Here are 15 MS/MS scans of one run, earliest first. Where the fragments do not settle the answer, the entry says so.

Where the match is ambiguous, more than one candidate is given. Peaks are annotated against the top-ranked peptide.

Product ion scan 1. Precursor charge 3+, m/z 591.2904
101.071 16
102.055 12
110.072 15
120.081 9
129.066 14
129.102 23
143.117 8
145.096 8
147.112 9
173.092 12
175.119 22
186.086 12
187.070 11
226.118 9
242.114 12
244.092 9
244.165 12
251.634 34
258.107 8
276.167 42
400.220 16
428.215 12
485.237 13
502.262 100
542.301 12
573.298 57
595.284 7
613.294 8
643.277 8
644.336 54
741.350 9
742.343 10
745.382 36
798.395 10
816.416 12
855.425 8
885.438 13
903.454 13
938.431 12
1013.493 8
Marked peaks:
m/z 175.119: y1
m/z 276.167: y2
m/z 502.262: y4
m/z 251.634: y4(2+)
m/z 573.298: y5
m/z 644.336: y6
m/z 745.382: y7
m/z 816.416: y8
m/z 903.454: y9
m/z 129.066: b2
m/z 258.107: b3
m/z 428.215: b5
m/z 485.237: b6
m/z 613.294: b7
m/z 741.350: b8
m/z 885.438: y9-H2O
m/z 1013.493: y11-H2O
m/z 595.284: b7-H2O
m/z 938.431: b11-H2O
m/z 101.071: a2
m/z 400.220: a5
m/z 145.096: int AT-CO
m/z 173.092: int AT
m/z 186.086: int GQ
m/z 187.070: int GE
m/z 244.092: int GEG
m/z 102.055: immonium E
Peptide candidates:
  AGEGLGQQGASATAAPETR | almost certain
Molecular formula: C71H118N24O29
Monoisotopic mass: 1770.8497 Da
Backbone bonds with an ion: 14 of 18
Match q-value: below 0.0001
Order taken from the database: A1-G2, G4-L5, G9-A10, P16-E17

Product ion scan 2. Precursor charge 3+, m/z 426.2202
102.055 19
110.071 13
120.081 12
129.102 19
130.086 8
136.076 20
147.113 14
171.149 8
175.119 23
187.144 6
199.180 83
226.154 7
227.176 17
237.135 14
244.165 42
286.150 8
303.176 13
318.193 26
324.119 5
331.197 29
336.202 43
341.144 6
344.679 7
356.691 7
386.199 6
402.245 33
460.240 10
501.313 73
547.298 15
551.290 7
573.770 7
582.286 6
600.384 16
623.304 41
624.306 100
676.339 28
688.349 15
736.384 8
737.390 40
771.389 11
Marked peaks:
m/z 175.119: y1
m/z 551.290: y4
m/z 688.349: y5
m/z 344.679: y5(2+)
m/z 582.286: y9(2+)
m/z 771.389: y6-CH4SO
m/z 573.770: y9-NH3(2+)
m/z 110.071: immonium H
m/z 136.076: immonium Y
Peptide candidates:
  INTLM[+15.9949]HYNVR | highly likely
Molecular formula: C55H89N17O16S
Monoisotopic mass: 1275.6394 Da
Backbone bonds with an ion: 4 of 9
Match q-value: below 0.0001
Order taken from the database: N2-M5, Y7-V9
Probably co-isolated: HVVPNEVVVQR/3 at m/z 425.91, with b2 237.135, y2 303.176, b3 336.202, y3 402.245, y4 501.313, b5 547.298, y5 600.384, b6 676.339

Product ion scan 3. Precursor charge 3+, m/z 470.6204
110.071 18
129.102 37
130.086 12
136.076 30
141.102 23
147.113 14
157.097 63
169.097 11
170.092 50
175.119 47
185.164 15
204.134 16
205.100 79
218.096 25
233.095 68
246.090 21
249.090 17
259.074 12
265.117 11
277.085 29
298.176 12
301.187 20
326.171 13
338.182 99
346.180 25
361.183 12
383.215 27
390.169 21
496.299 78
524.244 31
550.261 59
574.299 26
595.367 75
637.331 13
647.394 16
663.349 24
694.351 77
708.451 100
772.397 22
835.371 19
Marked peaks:
m/z 147.113: y1
m/z 204.134: y2
m/z 129.102: y1-H2O
m/z 130.086: y1-NH3
m/z 110.071: immonium H
Peptide candidates:
  KVTTTVHNIIVGK | about even
Probably co-isolated: TMLVIAHR/2 at m/z 470.77, with y1 175.119, b2 233.095, b3 346.180, y3 383.215, y4 496.299, y5 595.367, y6 708.451

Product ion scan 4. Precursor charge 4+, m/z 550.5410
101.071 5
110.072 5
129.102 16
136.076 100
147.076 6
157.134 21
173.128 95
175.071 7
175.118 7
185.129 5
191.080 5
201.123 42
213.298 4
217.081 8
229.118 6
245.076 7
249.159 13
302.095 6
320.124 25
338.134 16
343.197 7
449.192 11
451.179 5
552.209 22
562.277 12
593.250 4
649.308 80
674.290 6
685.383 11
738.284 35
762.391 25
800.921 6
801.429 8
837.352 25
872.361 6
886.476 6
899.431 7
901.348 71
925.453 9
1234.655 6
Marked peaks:
m/z 685.383: y6
m/z 343.197: y6(2+)
m/z 1234.655: y12
m/z 800.921: y16(2+)
m/z 185.129: b2
m/z 129.102: y1-H2O
m/z 157.134: a2
m/z 101.071: immonium Q
m/z 110.072: immonium H
m/z 801.429: y16(2+) M+1
Peptide candidates:
  AIDEGLTAGHPQGPAVPEKPSK | about even
Probably co-isolated: SSYISIC[+57.0215]NR/2 at m/z 550.26, with b2 175.071, y1 175.118, b3 338.134, y3 449.192, y4 562.277, y5 649.308, y6 762.391, y7 925.453

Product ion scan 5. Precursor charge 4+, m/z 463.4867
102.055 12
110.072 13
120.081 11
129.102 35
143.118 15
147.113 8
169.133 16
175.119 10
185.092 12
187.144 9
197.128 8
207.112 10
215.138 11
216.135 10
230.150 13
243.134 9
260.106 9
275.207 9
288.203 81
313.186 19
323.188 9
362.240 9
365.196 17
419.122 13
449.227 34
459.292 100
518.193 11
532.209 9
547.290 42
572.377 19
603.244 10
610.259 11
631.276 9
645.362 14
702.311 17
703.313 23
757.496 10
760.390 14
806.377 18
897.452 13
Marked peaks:
m/z 175.119: y1
m/z 288.203: y2
m/z 645.362: y6
m/z 323.188: y6(2+)
m/z 760.390: y7
m/z 897.452: y8
m/z 449.227: y8(2+)
m/z 547.290: y10(2+)
m/z 365.196: y10(3+)
m/z 102.055: a1
m/z 110.072: immonium H
Peptide candidates:
  ETLEDGLPVHDGKGDIR | highly likely
Molecular formula: C78H127N23O29
Monoisotopic mass: 1849.9170 Da
Backbone bonds with an ion: 6 of 16
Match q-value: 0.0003
Order taken from the database: E1-L7, P8-V9, G12-D15

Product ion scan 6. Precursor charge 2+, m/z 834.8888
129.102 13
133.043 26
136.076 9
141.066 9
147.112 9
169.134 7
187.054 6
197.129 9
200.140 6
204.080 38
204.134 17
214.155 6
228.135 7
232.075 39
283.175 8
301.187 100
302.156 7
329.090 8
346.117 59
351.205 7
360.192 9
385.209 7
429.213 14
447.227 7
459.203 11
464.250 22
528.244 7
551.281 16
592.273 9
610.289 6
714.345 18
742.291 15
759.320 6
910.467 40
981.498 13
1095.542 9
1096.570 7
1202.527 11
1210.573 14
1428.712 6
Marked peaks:
m/z 147.112: y1
m/z 204.134: y2
m/z 301.187: y3
m/z 464.250: y4
m/z 551.281: y5
m/z 714.345: y6
m/z 910.467: y8
m/z 981.498: y9
m/z 1095.542: y10
m/z 1210.573: y11
m/z 232.075: b2
m/z 346.117: b3
m/z 459.203: b4
m/z 129.102: y1-H2O
m/z 283.175: y3-H2O
m/z 447.227: y4-NH3
m/z 329.090: b3-NH3
m/z 133.043: a1
m/z 204.080: a2
m/z 169.134: int PV-CO
m/z 197.129: int PV
m/z 200.140: int NL-CO
m/z 228.135: int NL
m/z 360.192: int PVY
m/z 610.289: int PVYSY
m/z 136.076: immonium Y
Peptide candidates:
  C[+57.0215]ANLDNAPVYSYPGK | almost certain
Molecular formula: C73H109N19O24S
Monoisotopic mass: 1667.7614 Da
Backbone bonds with an ion: 12 of 14
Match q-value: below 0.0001
Order taken from the database: C1-A2, P8-V9

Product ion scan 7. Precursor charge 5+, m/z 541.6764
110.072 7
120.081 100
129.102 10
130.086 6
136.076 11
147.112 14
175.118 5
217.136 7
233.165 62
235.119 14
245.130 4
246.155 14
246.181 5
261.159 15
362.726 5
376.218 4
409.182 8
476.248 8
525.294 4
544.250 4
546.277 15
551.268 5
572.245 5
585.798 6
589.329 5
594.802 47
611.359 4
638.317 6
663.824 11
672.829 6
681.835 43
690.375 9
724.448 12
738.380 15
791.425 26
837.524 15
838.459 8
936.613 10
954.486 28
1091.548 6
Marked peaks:
m/z 147.112: y1
m/z 376.218: y4
m/z 525.294: b10(2+)
m/z 129.102: y1-H2O
m/z 130.086: y1-NH3
m/z 110.072: immonium H
m/z 120.081: immonium F
m/z 136.076: immonium Y
Peptide candidates:
  KLGAQAHPFVVDC[+57.0215]SQREEIYSAAK | about even
Probably co-isolated: FLSSPHYTTLTEAR/3 at m/z 541.61, with y1 175.118, y2 246.155, b2 261.159, y4 476.248, y5 589.329, y6 690.375, y7 791.425, y8 954.486, y9 1091.548

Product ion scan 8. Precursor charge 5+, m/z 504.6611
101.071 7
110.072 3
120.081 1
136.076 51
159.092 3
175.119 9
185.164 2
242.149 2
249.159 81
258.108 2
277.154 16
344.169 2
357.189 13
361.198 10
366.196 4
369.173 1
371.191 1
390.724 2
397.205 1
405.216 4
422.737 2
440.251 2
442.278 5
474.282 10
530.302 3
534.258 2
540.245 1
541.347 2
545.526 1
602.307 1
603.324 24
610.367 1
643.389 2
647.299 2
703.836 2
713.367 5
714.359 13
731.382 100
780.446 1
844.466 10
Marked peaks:
m/z 175.119: y1
m/z 530.302: y4
m/z 643.389: y5
m/z 780.446: y6
m/z 390.724: y6(2+)
m/z 703.836: b12(2+)
m/z 185.164: a2
m/z 101.071: immonium Q
m/z 110.072: immonium H
m/z 136.076: immonium Y
Peptide candidates:
  LVEHDQLRDGQDVYAHLVQQR | highly likely
Molecular formula: C108H171N35O35
Monoisotopic mass: 2518.2677 Da
Backbone bonds with an ion: 5 of 20
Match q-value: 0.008
Order taken from the database: L1-D12, V13-A15, V18-Q20
Probably co-isolated: YIQELWR/2 at m/z 504.27, with b2 277.154, y2 361.198, y3 474.282, b4 534.258, y4 603.324, y5 731.382, y6 844.466

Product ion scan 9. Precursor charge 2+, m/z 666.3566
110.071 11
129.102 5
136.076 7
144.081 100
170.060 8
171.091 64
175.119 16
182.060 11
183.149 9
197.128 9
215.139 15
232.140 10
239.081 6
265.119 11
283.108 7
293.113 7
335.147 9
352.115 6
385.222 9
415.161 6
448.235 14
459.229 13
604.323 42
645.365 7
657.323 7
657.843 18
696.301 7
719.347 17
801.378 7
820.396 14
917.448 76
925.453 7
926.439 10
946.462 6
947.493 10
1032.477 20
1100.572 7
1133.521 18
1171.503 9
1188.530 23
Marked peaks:
m/z 175.119: y1
m/z 232.140: y2
m/z 947.493: y8
m/z 385.222: b3
m/z 1100.572: b9
m/z 657.843: prec-NH3(2+)
Peptide candidates:
  RLDSVTWLEGR | highly likely
Molecular formula: C58H94N18O18
Monoisotopic mass: 1330.6993 Da
Backbone bonds with an ion: 3 of 10
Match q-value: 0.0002
Order taken from the database: R1-D3, S4-E9

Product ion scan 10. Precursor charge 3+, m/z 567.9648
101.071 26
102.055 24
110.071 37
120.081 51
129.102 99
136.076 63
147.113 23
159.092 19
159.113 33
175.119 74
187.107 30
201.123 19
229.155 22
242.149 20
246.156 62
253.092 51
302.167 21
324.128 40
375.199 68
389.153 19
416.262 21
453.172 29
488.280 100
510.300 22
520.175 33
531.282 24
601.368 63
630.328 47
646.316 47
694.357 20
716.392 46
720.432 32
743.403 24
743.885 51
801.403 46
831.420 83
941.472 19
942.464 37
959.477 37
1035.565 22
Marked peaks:
m/z 175.119: y1
m/z 246.156: y2
m/z 375.199: y3
m/z 488.280: y4
m/z 601.368: y5
m/z 716.392: y6
m/z 831.420: y7
m/z 959.477: y8
m/z 630.328: b5
m/z 941.472: y8-H2O
m/z 242.149: int LQ
m/z 101.071: immonium Q
m/z 102.055: immonium E
Peptide candidates:
  LKEC[+57.0215]VLQDDLLEAR | almost certain
Molecular formula: C72H124N20O25S
Monoisotopic mass: 1700.8767 Da
Backbone bonds with an ion: 9 of 13
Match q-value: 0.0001
Order taken from the database: L1-V5

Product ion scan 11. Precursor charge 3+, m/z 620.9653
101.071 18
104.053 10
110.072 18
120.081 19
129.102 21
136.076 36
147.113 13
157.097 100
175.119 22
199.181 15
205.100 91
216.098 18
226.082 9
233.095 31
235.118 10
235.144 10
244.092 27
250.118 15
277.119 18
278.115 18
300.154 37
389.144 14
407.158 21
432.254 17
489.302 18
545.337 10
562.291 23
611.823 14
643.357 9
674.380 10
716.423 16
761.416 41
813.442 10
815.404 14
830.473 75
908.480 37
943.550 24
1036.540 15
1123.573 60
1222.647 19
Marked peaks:
m/z 175.119: y1
m/z 432.254: y3
m/z 545.337: y4
m/z 674.380: y5
m/z 761.416: y6
m/z 908.480: y7
m/z 1036.540: y8
m/z 1123.573: y9
m/z 562.291: y9(2+)
m/z 1222.647: y10
m/z 611.823: y10(2+)
m/z 233.095: b2
m/z 205.100: a2
m/z 216.098: int SQ
m/z 226.082: int EN-H2O
m/z 244.092: int EN
m/z 250.118: int NY-CO
m/z 278.115: int NY
m/z 389.144: int ENY-H2O
m/z 407.158: int ENY
m/z 101.071: immonium Q
m/z 104.053: immonium M
m/z 120.081: immonium F
m/z 136.076: immonium Y
Peptide candidates:
  TMENYVSQFSEIKER | almost certain
Molecular formula: C80H125N21O28S
Monoisotopic mass: 1859.8724 Da
Backbone bonds with an ion: 10 of 14
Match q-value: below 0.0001
Order taken from the database: T1-M2, E3-Y5, K13-E14
Probably co-isolated: ADLINNLGTIAK/2 at m/z 621.86, with y1 147.113, b3 300.154, y5 489.302, y8 830.473, y9 943.550

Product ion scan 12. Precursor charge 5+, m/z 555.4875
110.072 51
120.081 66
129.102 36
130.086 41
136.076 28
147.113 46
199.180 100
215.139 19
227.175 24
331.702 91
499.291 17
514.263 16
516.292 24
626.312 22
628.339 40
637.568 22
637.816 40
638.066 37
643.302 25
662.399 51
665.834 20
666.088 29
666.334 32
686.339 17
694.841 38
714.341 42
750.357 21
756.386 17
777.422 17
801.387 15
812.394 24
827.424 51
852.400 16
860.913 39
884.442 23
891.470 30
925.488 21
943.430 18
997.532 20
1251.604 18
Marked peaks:
m/z 147.113: y1
m/z 662.399: y5
m/z 331.702: y5(2+)
m/z 777.422: y6
m/z 891.470: y7
m/z 1251.604: y10
m/z 626.312: y10(2+)
m/z 694.841: y11(2+)
m/z 860.913: y14(2+)
m/z 227.175: b2
m/z 666.334: b17(3+)
m/z 129.102: y1-H2O
m/z 130.086: y1-NH3
m/z 750.357: y12-NH3(2+)
m/z 852.400: y14-NH3(2+)
m/z 199.180: a2
m/z 514.263: int LEDR
m/z 516.292: int YRPV
m/z 110.072: immonium H
m/z 120.081: immonium F
m/z 136.076: immonium Y
Peptide candidates:
  ILEDRLEALGFQHSC[+57.0215]INDYRPVK | highly likely
Molecular formula: C122H193N35O37S
Monoisotopic mass: 2772.4017 Da
Backbone bonds with an ion: 8 of 22
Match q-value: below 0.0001
Order taken from the database: E3-L9, G10-Q12, S14-I16, Y19-V22

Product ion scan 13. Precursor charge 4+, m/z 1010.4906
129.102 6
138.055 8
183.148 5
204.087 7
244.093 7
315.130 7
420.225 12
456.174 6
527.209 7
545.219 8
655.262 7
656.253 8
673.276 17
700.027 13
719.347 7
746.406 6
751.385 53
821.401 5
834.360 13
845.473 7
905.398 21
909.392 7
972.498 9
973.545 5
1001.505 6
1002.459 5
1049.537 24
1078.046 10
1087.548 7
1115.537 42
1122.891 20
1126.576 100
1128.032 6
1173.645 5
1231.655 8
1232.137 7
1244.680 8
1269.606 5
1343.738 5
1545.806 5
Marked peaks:
m/z 746.406: y6
m/z 845.473: y7
m/z 1173.645: y10
m/z 1244.680: y11
m/z 1343.738: y12
m/z 1545.806: y14
m/z 972.498: y18(2+)
m/z 1049.537: y20(2+)
m/z 700.027: y20(3+)
m/z 1078.046: y21(2+)
m/z 1126.576: y22(2+)
m/z 751.385: y22(3+)
m/z 1231.655: y24(2+)
m/z 1122.891: y34(3+)
m/z 545.219: b5
m/z 673.276: b6
m/z 456.174: b4-H2O
m/z 527.209: b5-H2O
m/z 655.262: b6-H2O
m/z 656.253: b6-NH3
m/z 244.093: int NE
m/z 315.130: int NEA
m/z 420.225: int PPGPA
Peptide candidates:
  ETNEAQPPGPAPSDDAPLPGPGPSDVSDVAAEKVEVELTR | highly likely
Molecular formula: C172H272N46O66
Monoisotopic mass: 4037.9342 Da
Backbone bonds with an ion: 13 of 39
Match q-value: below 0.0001
Order taken from the database: E1-A5, P7-A16, P17-L18, P21-G22, P23-V26, S27-D28, A31-K33, E35-R40

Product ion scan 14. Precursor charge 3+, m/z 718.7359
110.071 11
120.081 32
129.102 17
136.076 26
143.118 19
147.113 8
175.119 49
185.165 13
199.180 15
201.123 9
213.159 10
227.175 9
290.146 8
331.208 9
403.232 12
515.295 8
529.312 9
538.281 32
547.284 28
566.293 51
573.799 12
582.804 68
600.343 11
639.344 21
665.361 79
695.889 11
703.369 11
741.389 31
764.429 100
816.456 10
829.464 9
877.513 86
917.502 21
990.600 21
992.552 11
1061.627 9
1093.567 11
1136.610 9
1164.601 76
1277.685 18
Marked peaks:
m/z 175.119: y1
m/z 290.146: y2
m/z 403.232: y3
m/z 566.293: y4
m/z 665.361: y5
m/z 764.429: y6
m/z 877.513: y7
m/z 990.600: y8
m/z 1061.627: y9
m/z 992.552: y18(2+)
m/z 515.295: b5
m/z 741.389: b7
m/z 1093.567: b11
m/z 547.284: b11(2+)
m/z 1164.601: b12
m/z 582.804: b12(2+)
m/z 1277.685: b13
m/z 639.344: b13(2+)
m/z 695.889: b14(2+)
m/z 538.281: b11-H2O(2+)
m/z 573.799: b12-H2O(2+)
m/z 143.118: a2
m/z 1136.610: a12
m/z 185.165: int LV-CO
m/z 199.180: int IL-CO
m/z 213.159: int LV
m/z 227.175: int IL
m/z 136.076: immonium Y
Peptide candidates:
  GITSRPEPPSAAILVVYLDR | almost certain
Molecular formula: C97H160N26O29
Monoisotopic mass: 2153.1845 Da
Backbone bonds with an ion: 12 of 19
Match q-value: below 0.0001
Order taken from the database: G1-I2, T3-R5, P6-E7, P8-A11

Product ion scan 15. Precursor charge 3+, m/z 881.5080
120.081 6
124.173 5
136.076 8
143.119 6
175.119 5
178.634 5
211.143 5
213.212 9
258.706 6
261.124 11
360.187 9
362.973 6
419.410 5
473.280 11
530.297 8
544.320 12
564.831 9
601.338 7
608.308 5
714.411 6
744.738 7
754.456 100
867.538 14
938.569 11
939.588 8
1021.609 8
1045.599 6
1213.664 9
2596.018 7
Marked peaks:
m/z 175.119: y1
m/z 473.280: y5
m/z 544.320: y6
m/z 754.456: y8
m/z 867.538: y9
m/z 938.569: y10
m/z 1213.664: y12
m/z 714.411: y14(2+)
m/z 530.297: b5
m/z 1021.609: y11-CH4SO
m/z 143.119: a2
m/z 211.143: int LP
m/z 261.124: int PY
m/z 601.338: int PYVLQ
m/z 120.081: immonium F
m/z 136.076: immonium Y
Peptide candidates:
  VAPYVLQLFLATLQM[+15.9949]ALPLAGLAGR | highly likely
Molecular formula: C124H204N30O31S
Monoisotopic mass: 2641.5030 Da
Backbone bonds with an ion: 9 of 24
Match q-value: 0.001
Order taken from the database: V1-V5, L6-A11, T12-L13, Q14-M15, P18-L19, G21-G24

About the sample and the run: The biological material was derived from Mus musculus. Membrane preparations extracted with 100 mM Na2CO3 pH 11, pellets solubilized in ComplexioLyte91, short SDS-PAGE, in-gel tryptic digestion; nanoLC C18 reversed-phase, LTQ Orbitrap XL (also Q Exactive HF-X), label-free quantification. The sample: genotype: wild type; material: spleen; extract: integral membrane fraction (carbonate-extracted); time: adult. enzyme=trypsin.